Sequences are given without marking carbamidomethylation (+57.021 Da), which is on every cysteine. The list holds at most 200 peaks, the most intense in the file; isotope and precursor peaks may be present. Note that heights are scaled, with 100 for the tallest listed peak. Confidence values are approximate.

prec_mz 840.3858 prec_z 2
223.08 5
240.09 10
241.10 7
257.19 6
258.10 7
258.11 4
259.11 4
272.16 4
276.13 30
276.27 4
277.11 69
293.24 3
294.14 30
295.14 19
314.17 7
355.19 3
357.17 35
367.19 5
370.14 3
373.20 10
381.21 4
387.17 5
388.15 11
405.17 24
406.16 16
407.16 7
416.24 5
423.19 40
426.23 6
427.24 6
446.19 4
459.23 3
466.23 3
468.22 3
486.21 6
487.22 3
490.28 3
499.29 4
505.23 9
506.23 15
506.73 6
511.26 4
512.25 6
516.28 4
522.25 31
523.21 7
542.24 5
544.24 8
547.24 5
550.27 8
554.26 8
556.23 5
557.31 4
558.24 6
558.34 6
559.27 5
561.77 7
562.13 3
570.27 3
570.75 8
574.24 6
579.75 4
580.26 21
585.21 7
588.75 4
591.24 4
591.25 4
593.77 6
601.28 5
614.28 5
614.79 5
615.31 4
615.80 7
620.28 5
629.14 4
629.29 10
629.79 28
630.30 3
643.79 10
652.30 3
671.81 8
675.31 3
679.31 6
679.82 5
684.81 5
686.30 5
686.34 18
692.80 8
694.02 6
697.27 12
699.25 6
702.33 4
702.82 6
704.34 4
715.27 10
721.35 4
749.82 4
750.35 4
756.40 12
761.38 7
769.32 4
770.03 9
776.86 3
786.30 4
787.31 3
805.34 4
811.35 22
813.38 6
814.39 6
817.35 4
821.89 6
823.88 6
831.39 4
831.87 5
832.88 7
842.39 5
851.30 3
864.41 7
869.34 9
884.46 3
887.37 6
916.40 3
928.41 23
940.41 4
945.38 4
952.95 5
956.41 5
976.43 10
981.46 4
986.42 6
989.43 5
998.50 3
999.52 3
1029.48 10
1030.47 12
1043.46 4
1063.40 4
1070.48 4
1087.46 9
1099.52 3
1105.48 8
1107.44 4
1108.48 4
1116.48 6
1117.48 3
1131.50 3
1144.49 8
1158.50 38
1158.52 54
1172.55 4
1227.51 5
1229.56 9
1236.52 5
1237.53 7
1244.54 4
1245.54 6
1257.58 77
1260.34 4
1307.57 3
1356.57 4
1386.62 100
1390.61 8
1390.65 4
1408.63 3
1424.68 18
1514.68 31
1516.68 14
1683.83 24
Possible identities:
1. SAITAMEHSTEVEQF (99%)
Molecular formula: C71H110N18O27S; Calculated mass: 1678.7509 Da; Error: +3.7 ppm; Bonds covered: 11 of 14; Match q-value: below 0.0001; Species: Flavobacterium johnsoniae; Observed mass: 1678.757 Da
Fragment ions: y(2) (294.14); y(3) (423.19); y(4) (522.25); y(8) (976.43); y(9) (1105.48); y(10) (1236.52); y(11) (1307.57); b(3) (272.16); b(4) (373.20); b(7) (704.34); b(9) (928.41); b(10) (1029.48); b(11) (1158.52); b(11)^2 (579.75); b(12) (1257.58); b(12)^2 (629.29); b(13) (1386.62); b(14) (1514.68); y(2)-H2O (276.13); y(2)-NH3 (277.11); y(3)-H2O (405.17); y(3)-NH3 (406.16); y(4)-NH3 (505.23); y(9)-H2O (1087.46); y(9)-H2O^2 (544.24); y(12)-H2O (1390.61); b(4)-H2O (355.19); b(5)-H2O (426.23); b(10)-H2O^2 (506.23); b(11)-H2O^2 (570.75); b(12)-H2O^2 (620.28); b(13)-H2O^2 (684.81); prec-NH3^2 (831.87); int EQ (258.11); y(3)-NH3+i (407.16); b(10)-H2O^2+i (506.73); y(10)+i (1237.53)

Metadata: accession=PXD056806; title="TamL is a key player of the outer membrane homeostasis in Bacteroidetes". The sample comes from Flavobacterium johnsoniae. Experimental condition: medium: CYE medium. The digest was prepared with trypsin. These spectra were measured on timsTOF Pro.